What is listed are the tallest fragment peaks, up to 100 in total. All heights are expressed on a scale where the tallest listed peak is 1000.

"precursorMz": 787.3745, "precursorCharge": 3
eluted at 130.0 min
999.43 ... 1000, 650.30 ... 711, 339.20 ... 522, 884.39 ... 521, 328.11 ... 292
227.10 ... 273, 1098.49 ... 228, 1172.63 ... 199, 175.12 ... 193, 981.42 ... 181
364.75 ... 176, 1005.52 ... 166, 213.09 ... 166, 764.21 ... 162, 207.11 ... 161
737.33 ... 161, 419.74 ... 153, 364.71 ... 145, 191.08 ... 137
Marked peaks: 175.12 y1+, 191.08 a2+, 339.20 int. PLQ, 650.30 y6+, 737.33 y7+, 884.39 y8+, 981.42 y9-H2O+, 999.43 y9+, 1005.52 b9+, 1098.49 y10+
Possible sequences:
1. SMPLQATYLAWVDFSGTGMER (prob. 0.90)
Formula: C105H158N26O32S2; Precursor error: +1.7 ppm; Share of listed intensity explained: 69%; Cleavages seen: 7 of 20; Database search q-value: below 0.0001; Protein match: cysteine-S-conjugate beta-lyase (Pden_0648, A1AZR6); Location: 319-339; Residues the ladder does not order: S1-L9, A10-W11, G16-E20

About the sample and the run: Organism of origin: Paracoccus denitrificans PD1222. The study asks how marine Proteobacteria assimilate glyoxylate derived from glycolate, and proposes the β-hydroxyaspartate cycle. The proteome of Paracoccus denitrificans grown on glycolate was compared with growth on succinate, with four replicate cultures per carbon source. The sample was digested using trypsin. MS used: Q Exactive.